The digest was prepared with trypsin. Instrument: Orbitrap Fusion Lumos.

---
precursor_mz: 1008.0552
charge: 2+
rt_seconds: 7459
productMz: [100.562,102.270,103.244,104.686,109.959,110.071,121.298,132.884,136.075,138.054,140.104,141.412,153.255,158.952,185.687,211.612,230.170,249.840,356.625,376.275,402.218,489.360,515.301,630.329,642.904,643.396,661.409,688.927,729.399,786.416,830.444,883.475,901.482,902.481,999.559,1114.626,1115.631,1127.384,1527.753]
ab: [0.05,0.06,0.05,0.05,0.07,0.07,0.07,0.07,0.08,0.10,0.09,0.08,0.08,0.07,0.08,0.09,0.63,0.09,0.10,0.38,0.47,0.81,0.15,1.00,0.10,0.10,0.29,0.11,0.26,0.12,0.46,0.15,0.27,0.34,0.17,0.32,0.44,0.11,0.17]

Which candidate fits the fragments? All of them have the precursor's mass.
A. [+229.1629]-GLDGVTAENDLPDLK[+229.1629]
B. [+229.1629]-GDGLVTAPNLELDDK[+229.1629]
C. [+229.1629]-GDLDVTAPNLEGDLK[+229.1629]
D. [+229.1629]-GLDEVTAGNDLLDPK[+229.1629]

[+229.1629]-GDLDVTAPNLEGDLK[+229.1629], labeled C. b and y ions matched in the spectrum: 3 for A, 2 for B, 10 for C and 2 for D.

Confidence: secure
Annotation: 376.275 y1 | 489.360 y2 | 661.409 y4 | 1114.626 y8 | 402.218 b2 | 515.301 b3 | 630.329 b4 | 729.399 b5 | 830.444 b6 | 901.482 b7 | 643.396 y4-H2O | 883.475 b7-H2O | 230.170 cleaved tag | 1115.631 y8 M+1